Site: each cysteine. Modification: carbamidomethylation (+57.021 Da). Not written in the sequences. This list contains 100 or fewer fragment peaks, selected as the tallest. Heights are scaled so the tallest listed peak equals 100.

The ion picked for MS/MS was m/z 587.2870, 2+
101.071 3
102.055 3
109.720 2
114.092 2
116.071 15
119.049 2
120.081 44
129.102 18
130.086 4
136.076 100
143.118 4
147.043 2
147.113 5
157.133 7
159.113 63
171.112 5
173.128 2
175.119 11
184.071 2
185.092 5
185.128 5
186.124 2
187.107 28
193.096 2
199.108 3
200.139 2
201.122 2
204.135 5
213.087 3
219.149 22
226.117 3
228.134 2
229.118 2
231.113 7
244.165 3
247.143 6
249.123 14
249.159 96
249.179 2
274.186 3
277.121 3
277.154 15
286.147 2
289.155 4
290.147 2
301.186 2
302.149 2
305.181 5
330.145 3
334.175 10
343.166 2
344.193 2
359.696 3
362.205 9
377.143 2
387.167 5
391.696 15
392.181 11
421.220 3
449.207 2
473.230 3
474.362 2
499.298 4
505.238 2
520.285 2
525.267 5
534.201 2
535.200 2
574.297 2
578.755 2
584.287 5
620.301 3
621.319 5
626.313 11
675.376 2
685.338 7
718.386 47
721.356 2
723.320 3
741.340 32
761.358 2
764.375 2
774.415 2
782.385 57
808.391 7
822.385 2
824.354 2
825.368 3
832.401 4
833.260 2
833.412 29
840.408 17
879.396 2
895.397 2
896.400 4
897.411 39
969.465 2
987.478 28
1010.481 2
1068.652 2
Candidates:
1. YIDPTYM(ox)VR - secure
Theoretical neutral mass: 1172.5536 Da
Intensity explained: 47%
Bond coverage: 8 of 8
Observed mass: 1172.559 Da
Order not shown by the fragments: none
Ion assignments:
mz,ion
136.08,imm Y
175.12,y(1)
249.16,a(2)
274.19,y(2)
277.15,b(2)
343.17,y(5)²⁺
359.70,y(6)-CH4SO²⁺
391.70,y(6)²⁺
392.18,b(3)
421.22,y(3)
449.21,y(7)²⁺
520.29,y(4)-CH4SO
584.29,y(4)
685.34,y(5)
718.39,y(6)-CH4SO
764.38,y(6)-H2O
782.39,y(6)
833.41,y(7)-CH4SO
879.40,y(7)-H2O
897.41,y(7)
1010.48,y(8)

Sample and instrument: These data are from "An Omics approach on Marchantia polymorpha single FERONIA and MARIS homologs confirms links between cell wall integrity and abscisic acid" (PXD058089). Species sampled: Marchantia polymorpha. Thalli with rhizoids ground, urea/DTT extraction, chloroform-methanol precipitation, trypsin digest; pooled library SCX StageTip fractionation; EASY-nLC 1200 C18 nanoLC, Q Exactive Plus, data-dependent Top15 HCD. Recorded for this sample: run type: fraction series; material: thallus with rhizoids; pooled conditions: Tak-1, Tak-2, Mpfer-1, Mpmri-1; extract: strong cation exchange fractionation; fraction: SCX fraction 5. Proteins were subjected to digestion with trypsin. The instrument in this experiment was Q Exactive Plus; ions were fragmented by HCD.